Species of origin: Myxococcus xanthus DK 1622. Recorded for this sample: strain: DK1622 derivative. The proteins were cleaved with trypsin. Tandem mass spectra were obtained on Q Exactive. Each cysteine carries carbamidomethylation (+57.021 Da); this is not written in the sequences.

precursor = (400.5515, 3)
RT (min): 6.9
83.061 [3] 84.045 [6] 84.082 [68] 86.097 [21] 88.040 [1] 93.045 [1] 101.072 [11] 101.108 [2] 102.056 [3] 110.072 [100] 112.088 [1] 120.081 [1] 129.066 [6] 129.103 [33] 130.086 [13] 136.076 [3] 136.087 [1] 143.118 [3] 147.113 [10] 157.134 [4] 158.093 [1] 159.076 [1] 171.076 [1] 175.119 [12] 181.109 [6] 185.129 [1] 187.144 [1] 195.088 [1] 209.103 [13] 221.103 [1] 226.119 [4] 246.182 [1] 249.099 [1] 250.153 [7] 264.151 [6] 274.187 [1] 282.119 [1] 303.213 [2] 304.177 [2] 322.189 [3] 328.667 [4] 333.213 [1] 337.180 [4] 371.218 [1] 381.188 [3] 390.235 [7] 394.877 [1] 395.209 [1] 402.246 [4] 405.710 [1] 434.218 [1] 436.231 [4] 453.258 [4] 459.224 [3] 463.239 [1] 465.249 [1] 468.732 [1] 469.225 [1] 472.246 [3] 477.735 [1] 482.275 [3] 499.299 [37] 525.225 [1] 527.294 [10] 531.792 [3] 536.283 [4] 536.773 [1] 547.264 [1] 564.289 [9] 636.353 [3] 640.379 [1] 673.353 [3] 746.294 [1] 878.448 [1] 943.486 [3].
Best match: KGASDTLHGSVK (prob. 0.99)
Mods: none
Calculated monoisotopic mass: 1198.6306 Da
Precursor error: +1.7 ppm
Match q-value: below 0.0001
From protein: TonB family protein (MXAN_0821, Q1DE39)
Position in protein: 362-373
Taxon: Myxococcus xanthus
Precursor neutral mass: 1198.633 Da
Order not shown by the fragments: K1-A3, S4-D5
Assignments:
y1 +K 147.11
y2 +V 246.18
y3 +S 333.21
y4 +G 390.24
y5 +H 527.29
y5++ 264.15
y6 +L 640.38
y7++ +T 371.22
y9 +SD 943.49
y9++ 472.25
b5 459.22
b7 +TL 673.35
b7++ 337.18
b8++ +H 405.71
b9++ +G 434.22
b10++ +S 477.74
y1-H2O 129.10
y1-NH3 130.09
y9-H2O++ 463.24
b7-NH3++ 328.67
b10-H2O++ 468.73
b10-NH3++ 469.23
a1 101.11
p-NH3+++ 394.88
GA-CO internal 101.07
GA internal 129.07
AS internal 159.08
HG internal 195.09
HGS internal 282.12
HGSV internal 381.19
immonium K-NH3 84.08
immonium L/I 86.10
immonium D 88.04
immonium H 110.07
p-NH3+++ M+1 395.21